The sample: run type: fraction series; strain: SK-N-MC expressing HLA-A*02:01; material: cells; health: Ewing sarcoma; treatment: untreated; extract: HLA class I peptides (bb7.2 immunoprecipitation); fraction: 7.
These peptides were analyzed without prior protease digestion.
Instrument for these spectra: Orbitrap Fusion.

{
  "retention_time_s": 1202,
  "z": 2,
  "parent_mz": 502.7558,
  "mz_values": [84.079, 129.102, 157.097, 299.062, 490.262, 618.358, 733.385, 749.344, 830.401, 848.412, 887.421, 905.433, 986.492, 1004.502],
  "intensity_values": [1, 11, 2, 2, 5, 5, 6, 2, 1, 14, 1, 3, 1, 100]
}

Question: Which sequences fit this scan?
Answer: GVDDKSREV (99%)

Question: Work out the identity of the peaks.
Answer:
1004.502,precursor
848.412,y7
129.102,a2
733.385,y6
618.358,y5
490.262,y4
157.097,b2
830.401,y7-H2O
887.421,b8

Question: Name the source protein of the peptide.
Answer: Schlafen family member 11 (SLFN11, Q7Z7L1), residues 249 to 257.

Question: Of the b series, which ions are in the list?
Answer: b2 and b8.